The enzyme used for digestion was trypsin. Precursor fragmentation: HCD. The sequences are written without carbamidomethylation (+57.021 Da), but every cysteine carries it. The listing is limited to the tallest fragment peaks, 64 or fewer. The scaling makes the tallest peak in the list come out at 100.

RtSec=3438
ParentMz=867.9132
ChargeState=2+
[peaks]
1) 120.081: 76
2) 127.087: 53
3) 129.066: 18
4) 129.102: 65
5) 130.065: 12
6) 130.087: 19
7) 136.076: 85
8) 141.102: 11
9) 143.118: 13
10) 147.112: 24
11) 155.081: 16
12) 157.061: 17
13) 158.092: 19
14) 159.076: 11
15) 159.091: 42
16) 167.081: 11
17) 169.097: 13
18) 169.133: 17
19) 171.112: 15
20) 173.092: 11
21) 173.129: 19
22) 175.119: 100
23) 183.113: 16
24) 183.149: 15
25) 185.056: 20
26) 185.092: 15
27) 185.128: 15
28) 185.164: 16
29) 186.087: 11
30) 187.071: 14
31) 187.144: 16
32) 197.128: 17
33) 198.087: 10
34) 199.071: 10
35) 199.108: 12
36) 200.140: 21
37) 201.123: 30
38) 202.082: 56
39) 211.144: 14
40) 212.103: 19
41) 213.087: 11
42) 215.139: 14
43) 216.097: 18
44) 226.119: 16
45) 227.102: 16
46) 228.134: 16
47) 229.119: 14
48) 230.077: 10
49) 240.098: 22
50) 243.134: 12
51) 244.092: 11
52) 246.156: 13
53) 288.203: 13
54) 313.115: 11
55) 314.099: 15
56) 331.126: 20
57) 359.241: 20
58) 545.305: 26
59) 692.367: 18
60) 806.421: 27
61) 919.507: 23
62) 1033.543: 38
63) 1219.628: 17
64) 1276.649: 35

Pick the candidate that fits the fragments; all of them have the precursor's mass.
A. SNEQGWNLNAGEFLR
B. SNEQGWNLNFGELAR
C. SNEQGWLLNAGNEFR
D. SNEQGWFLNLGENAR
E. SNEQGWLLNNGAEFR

B, peptide SNEQGWNLNFGELAR. Ion matches (b and y): 10 for A, 12 for B, 6 for C, 7 for D and 6 for E.

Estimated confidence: confident
Interpreted peaks: 175.119 -> y1, 246.156 -> y2, 359.241 -> y3, 545.305 -> y5, 692.367 -> y6, 806.421 -> y7, 919.507 -> y8, 1033.543 -> y9, 1219.628 -> y10, 1276.649 -> y11, 202.082 -> b2, 331.126 -> b3, 158.092 -> y1-NH3, 185.056 -> b2-NH3, 313.115 -> b3-H2O, 314.099 -> b3-NH3, 159.076 -> internal GE-CO, 185.128 -> internal LA, 186.087 -> internal QG, 187.071 -> internal GE, 200.140 -> internal NL-CO, 215.139 -> internal EL-CO, 216.097 -> internal NE-CO, 228.134 -> internal NL, 243.134 -> internal EL, 244.092 -> internal NE, 120.081 -> imm. F, 159.091 -> imm. W